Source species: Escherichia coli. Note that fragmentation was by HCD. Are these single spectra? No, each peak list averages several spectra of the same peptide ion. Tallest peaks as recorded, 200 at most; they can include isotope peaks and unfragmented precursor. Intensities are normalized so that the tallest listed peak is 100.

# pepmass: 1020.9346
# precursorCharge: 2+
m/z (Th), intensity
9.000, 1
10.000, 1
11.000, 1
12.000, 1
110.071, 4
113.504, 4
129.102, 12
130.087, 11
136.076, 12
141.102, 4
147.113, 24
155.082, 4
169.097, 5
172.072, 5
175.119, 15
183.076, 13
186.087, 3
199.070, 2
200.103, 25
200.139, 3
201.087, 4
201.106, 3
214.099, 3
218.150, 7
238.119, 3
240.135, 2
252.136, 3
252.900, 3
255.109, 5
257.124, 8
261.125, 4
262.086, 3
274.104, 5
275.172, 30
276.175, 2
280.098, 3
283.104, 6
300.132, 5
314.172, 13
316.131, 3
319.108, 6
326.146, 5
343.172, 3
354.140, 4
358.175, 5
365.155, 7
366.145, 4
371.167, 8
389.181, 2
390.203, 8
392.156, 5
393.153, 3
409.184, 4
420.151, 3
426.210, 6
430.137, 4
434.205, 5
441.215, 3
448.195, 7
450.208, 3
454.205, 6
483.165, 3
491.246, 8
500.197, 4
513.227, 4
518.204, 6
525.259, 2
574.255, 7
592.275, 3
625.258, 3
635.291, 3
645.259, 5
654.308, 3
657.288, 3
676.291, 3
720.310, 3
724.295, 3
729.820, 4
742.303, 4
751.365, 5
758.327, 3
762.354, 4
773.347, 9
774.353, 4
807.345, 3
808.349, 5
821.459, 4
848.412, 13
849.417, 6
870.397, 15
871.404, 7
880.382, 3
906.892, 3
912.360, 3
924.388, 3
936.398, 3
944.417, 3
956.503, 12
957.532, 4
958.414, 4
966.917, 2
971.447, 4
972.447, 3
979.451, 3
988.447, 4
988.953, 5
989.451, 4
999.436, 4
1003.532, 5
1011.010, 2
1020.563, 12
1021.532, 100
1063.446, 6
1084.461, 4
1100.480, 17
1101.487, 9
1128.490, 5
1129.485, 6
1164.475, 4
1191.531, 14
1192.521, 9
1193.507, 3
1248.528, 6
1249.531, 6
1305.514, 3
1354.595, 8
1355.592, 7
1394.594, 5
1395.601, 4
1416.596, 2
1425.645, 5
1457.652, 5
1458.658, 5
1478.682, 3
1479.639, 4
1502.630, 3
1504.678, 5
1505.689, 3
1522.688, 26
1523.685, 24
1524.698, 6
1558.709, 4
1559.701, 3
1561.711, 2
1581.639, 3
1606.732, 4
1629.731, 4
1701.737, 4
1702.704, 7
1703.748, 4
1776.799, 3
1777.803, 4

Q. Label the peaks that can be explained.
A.
mz,ion
147.11,y1 +K
218.15,y2 +A
275.17,y3 +G
513.23,y5 +TD[Cation:Na]
676.29,y6 +Y
773.35,y7 +P
870.40,y8 +P
971.45,y9 +T
1191.53,y11 +GY
1354.60,y12 +Y
1522.69,y14 +PA
200.10,b2 +AQ
257.12,b3 +G
129.10,y1-H2O
130.09,y1-NH3
200.14,y2-H2O
1504.68,y14-H2O
183.08,b2-NH3
354.14,b4-H2O
1702.70,b16-CH4SO
316.13,internal M[Oxidation]PA
358.18,internal PPY
389.18,internal PAYG
136.08,immonium Y
201.11,b2 M+1
276.18,y3 M+1
774.35,y7 M+1
871.40,y8 M+1
972.45,y9 M+1
1192.52,y11 M+1
1193.51,y11 M+2
1355.59,y12 M+1
1505.69,y14-H2O M+1
1523.69,y14 M+1
1524.70,y14 M+2

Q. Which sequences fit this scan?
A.
#1 AQGDM[Oxidation]PAYGYTPPYTDGAK with a sodium ion in place of a proton (+21.982 Da); the site is not settled, almost certain